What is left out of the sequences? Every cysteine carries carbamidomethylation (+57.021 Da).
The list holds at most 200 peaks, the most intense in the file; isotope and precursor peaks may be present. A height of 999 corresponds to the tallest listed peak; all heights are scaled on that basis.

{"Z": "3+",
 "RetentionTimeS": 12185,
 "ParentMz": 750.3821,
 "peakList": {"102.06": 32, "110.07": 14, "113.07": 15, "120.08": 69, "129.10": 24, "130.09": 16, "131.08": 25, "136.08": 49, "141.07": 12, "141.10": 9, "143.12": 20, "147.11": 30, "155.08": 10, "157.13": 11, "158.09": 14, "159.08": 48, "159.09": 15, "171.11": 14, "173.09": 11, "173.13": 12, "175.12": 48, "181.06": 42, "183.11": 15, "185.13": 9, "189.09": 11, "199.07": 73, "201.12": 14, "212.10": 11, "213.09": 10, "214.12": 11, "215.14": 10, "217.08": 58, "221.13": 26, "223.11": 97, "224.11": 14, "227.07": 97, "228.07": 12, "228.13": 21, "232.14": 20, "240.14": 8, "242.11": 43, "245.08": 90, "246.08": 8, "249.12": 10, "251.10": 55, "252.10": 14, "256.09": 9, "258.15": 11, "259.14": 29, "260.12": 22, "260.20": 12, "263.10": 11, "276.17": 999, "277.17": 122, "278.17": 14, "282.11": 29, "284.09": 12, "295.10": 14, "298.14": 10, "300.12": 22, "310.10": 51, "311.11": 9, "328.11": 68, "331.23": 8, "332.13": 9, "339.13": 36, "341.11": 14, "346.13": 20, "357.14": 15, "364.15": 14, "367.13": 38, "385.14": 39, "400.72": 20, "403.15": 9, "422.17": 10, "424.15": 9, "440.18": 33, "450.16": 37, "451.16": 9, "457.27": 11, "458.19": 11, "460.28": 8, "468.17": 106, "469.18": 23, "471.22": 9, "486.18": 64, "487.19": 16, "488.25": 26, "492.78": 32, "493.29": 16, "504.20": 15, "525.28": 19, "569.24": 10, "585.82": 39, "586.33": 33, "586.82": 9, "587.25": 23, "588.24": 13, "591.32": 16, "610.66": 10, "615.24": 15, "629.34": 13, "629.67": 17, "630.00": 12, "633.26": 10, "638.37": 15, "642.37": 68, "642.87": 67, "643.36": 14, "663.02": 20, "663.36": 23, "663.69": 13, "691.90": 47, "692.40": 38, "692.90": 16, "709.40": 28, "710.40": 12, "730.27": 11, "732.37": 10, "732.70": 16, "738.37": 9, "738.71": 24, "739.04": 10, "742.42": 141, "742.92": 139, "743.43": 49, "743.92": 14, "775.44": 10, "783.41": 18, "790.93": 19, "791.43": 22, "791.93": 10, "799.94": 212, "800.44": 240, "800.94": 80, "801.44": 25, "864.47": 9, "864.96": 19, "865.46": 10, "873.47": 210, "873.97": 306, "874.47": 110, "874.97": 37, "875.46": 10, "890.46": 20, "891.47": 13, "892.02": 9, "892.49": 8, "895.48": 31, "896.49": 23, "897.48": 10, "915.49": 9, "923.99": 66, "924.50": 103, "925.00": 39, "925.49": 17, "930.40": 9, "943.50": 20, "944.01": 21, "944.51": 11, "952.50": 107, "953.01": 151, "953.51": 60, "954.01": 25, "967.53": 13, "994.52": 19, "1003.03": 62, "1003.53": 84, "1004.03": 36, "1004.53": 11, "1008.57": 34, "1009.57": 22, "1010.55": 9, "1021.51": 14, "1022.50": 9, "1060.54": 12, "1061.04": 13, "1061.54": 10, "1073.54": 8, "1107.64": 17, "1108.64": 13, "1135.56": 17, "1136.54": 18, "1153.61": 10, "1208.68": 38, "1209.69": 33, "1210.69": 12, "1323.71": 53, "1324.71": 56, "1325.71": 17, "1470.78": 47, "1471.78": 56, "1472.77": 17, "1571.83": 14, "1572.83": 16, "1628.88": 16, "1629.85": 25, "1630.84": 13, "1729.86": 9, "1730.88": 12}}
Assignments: {"102.06": "a1", "120.08": "imm. F", "131.08": "int. TG-CO", "141.07": "int. TG-H2O", "143.12": "int. IG-CO", "157.13": "int. AI-CO", "158.09": "y1-NH3", "159.08": "int. TG", "159.09": "imm. W", "171.11": "int. IG", "173.13": "int. TV-CO", "175.12": "y1", "183.11": "int. TV-H2O", "185.13": "int. AI", "201.12": "int. TV", "213.09": "int. PD", "217.08": "a2", "221.13": "int. TF-CO", "227.07": "b2-H2O", "228.07": "b2-H2O isotope", "245.08": "b2", "246.08": "b2 isotope", "249.12": "int. TF", "258.15": "y2-H2O", "259.14": "y2-NH3", "263.10": "int. FD", "276.17": "y2", "277.17": "y2 isotope", "278.17": "y2 2nd isotope", "328.11": "b3-H2O", "346.13": "b3", "364.15": "int. TFD", "385.14": "b4-H2O", "400.72": "y7++", "457.27": "y8++", "471.22": "y4-NH3", "486.18": "b5-H2O", "487.19": "b5-H2O isotope", "488.25": "y4", "492.78": "y9++", "493.29": "y9++ isotope", "585.82": "y10++", "586.33": "y10++ isotope", "586.82": "y10++ 2nd isotope", "633.26": "b6-H2O", "642.37": "y11++", "642.87": "y11++ isotope", "691.90": "y12++", "692.40": "y12++ isotope", "692.90": "y12++ 2nd isotope", "742.42": "y13++", "742.92": "y13++ isotope", "743.43": "y13++ 2nd isotope", "743.92": "y13++ 3rd isotope", "783.41": "y7-NH3", "790.93": "y14-H2O++", "791.43": "y14-NH3++", "791.93": "y14-NH3++ isotope", "799.94": "y14++", "800.44": "y7", "801.44": "y7 isotope", "864.47": "y15-H2O++", "864.96": "y15-NH3++", "865.46": "y15-NH3++ isotope", "873.47": "y15++", "873.97": "y15++ isotope", "874.47": "y15++ 2nd isotope", "874.97": "y15++ 3rd isotope", "915.49": "y16-NH3++", "923.99": "y16++", "924.50": "y16++ isotope", "925.00": "y16++ 2nd isotope", "925.49": "y16++ 3rd isotope", "943.50": "y17-H2O++", "944.01": "y17-H2O++ isotope", "944.51": "y17-H2O++ 2nd isotope", "952.50": "y17++", "953.01": "y17++ isotope", "953.51": "y17++ 2nd isotope", "954.01": "y17++ 3rd isotope", "967.53": "y9-NH3", "994.52": "y18-NH3++", "1003.03": "y18++", "1003.53": "y18++ isotope", "1004.03": "y18++ 2nd isotope", "1004.53": "y18++ 3rd isotope", "1060.54": "y19++", "1061.04": "y19++ isotope", "1061.54": "y19++ 2nd isotope", "1153.61": "y10-NH3"}
Proposed sequence: EDTGTFDTVLWAIGRVPDTR
Match probability: 0.99
Mods: none; Elemental formula: C99H153N27O33; Calculated mass: 2248.1124 Da; Share of listed intensity explained: 68%; Bonds covered: 16 of 19; Protein: Thioredoxin reductase 2, mitochondrial (TXNRD2, Q9NNW7); Position in protein: 304-323; Species: Homo sapiens

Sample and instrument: This sample is of Homo sapiens origin. Conditions of this sample: method: Q Exactive, LC-MS/MS. The sample was digested using trypsin. Spectra were acquired by HCD fragmentation.